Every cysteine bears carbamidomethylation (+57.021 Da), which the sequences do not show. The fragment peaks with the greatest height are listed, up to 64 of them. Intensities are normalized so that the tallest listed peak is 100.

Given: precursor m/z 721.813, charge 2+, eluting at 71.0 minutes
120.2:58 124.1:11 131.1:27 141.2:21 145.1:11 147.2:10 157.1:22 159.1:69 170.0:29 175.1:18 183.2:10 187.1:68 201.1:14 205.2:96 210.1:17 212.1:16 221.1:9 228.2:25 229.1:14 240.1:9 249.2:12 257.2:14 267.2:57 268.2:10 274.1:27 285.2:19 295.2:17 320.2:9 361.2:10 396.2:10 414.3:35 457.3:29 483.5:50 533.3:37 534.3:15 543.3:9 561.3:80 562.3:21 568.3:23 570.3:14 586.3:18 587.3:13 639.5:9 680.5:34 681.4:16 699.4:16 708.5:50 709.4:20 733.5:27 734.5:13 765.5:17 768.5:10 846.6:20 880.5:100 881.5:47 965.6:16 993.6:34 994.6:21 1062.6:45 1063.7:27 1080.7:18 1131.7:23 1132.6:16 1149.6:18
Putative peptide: FFEHFGDLSSADA, probability 0.99
Mods: none | Chemical formula: C66H87N15O22 | Theoretical neutral mass: 1441.6150 Da | Bond coverage: 8 of 12 | Neutral mass: 1441.611 Da
Identified fragments: 205.2 [y2], 267.2 [a2], 295.2 [b2], 396.2 [a3], 533.3 [a4], 543.3 [b4-H2O], 561.3 [b4], 562.3 [b4 M+1], 680.5 [a5], 708.5 [b5], 709.4 [b5 M+1], 765.5 [b6], 880.5 [b7], 881.5 [b7 M+1], 993.6 [b8], 994.6 [b8 M+1], 1062.6 [b9-H2O], 1063.7 [b9-H2O M+1], 1080.7 [b9], 1149.6 [b10-H2O]

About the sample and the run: Digestion: trypsin. MS2 fragmentation method: HCD. Expect fragment mass errors of up to 0.5 m/z.